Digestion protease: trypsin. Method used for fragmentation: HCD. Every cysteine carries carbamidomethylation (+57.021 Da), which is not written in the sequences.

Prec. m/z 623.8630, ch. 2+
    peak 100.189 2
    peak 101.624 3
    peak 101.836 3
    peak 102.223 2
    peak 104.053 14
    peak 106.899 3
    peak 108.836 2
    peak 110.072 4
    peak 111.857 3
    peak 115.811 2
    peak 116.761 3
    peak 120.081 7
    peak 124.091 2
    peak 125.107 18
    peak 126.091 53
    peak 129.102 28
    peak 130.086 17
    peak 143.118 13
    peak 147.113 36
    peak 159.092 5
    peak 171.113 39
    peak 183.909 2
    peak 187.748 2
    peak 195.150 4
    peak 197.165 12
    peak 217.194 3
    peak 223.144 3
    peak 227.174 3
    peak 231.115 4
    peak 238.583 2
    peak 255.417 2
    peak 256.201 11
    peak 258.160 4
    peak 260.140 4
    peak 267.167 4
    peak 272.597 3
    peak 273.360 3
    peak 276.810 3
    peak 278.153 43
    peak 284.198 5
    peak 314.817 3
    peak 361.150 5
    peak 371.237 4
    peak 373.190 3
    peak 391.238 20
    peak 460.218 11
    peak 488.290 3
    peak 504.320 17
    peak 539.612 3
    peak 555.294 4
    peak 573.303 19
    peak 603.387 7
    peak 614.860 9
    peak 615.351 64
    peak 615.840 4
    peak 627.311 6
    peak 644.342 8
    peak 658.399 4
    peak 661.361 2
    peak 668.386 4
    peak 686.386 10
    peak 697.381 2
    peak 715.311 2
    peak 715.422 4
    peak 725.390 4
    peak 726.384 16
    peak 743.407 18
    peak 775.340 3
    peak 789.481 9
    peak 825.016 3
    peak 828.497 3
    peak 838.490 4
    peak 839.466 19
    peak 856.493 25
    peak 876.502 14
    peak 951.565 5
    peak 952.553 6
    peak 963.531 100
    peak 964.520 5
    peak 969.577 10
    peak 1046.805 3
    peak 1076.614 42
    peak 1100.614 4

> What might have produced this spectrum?
(ac)-KLSSWVLLMK
Certainty: 0.99
Competing matches: none in contention

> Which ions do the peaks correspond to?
{"Imm-M": 104.053, "y1-H2O": 129.102, "y1-NH3": 130.086, "a1": 143.118, "y1": 147.113, "Imm-W": 159.092, "b1": 171.113, "internal LL": 227.174, "a2": 256.201, "y2-H2O": 260.140, "b2-NH3": 267.167, "y2": 278.153, "b2": 284.198, "internal SSW": 361.150, "y3": 391.238, "internal SSWV": 460.218, "y4": 504.320, "y5": 603.387, "parent-H2O++": 614.860, "parent-NH3++": 615.351, "b5-NH3": 627.311, "b5": 644.342, "b6-H2O": 725.390, "b6-NH3": 726.384, "b6": 743.407, "a7": 828.497, "b7-H2O": 838.490, "b7-NH3": 839.466, "b7": 856.493, "y7": 876.502, "b8-H2O": 951.565, "b8-NH3": 952.553, "y8": 963.531, "b8": 969.577, "y9": 1076.614, "b9": 1100.614}

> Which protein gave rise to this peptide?
Alpha-1-antitrypsin (SERPINA1, P01009), residues 258 to 267.

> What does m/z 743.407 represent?
For m/z 743.407, the assignment is b6: the first 6 residues (KLSSWV), charge 1+.

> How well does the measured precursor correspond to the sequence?
The theoretical value, m/z 623.8650, yields a relative error of -3.3 ppm.